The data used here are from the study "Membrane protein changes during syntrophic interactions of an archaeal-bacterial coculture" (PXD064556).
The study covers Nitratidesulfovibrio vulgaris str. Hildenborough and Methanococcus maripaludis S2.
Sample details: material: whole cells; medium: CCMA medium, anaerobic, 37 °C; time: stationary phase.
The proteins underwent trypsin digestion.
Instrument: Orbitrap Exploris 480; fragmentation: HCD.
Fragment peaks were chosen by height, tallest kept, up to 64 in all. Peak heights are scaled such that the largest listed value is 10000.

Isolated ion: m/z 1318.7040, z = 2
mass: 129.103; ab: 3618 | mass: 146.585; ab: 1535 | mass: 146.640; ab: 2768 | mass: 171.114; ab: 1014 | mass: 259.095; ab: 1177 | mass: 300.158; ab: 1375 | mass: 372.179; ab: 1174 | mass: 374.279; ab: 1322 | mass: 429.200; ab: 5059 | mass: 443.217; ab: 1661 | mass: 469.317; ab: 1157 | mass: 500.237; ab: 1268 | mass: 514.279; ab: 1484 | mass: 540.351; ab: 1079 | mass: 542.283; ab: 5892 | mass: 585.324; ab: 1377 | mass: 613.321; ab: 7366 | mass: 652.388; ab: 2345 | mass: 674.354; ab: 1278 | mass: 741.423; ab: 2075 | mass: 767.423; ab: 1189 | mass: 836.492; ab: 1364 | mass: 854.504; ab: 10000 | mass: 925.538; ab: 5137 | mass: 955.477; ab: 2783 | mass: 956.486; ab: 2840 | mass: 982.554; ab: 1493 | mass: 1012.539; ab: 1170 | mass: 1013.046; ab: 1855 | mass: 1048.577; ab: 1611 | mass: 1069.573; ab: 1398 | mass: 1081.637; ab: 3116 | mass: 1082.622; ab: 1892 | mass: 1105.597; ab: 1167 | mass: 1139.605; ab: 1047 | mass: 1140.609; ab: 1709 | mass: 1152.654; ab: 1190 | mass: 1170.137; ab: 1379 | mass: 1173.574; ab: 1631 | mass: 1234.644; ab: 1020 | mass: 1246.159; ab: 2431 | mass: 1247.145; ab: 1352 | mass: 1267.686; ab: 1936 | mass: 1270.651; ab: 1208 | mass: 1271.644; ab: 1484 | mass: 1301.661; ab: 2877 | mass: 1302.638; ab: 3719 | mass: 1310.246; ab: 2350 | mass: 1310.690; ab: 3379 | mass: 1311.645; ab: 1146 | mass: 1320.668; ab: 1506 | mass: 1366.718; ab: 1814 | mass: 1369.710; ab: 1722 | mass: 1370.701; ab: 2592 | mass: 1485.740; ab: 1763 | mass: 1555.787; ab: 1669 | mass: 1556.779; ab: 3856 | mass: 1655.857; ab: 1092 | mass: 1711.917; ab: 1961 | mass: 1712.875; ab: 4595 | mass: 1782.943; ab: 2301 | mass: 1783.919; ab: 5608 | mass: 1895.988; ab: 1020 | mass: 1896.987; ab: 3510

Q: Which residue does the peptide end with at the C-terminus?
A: Lysine, symbol K.

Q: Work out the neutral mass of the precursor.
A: It comes to 2635.393 Da, via (m/z − 1.00728) × 2.

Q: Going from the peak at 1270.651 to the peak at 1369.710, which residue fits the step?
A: The spacing of 99.059 matches valine (V), whose residue mass is 99.068.

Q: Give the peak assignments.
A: {"y1-H2O": 129.103, "b2": 171.114, "int EE": 259.095, "b3": 300.158, "int EEL": 372.179, "y3": 374.279, "b4": 429.200, "int EELA": 443.217, "b5": 542.283, "a6": 585.324, "b6": 613.321, "y5": 652.388, "b7": 741.423, "y6": 767.423, "b8-H2O": 836.492, "b8": 854.504, "b9": 925.538, "y8": 955.477, "y8 13C": 956.486, "b10": 982.554, "y19²⁺": 1012.539, "y19²⁺ 13C": 1013.046, "b11": 1081.637, "y10": 1139.605, "b12": 1152.654, "b13": 1267.686, "y11": 1270.651, "y11 13C": 1271.644, "y12": 1369.710, "y12 13C": 1370.701, "y14": 1555.787, "y18": 1895.988}

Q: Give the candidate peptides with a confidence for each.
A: AVEELAKIAGVADVMALGMDMFKVK [secure, 99%]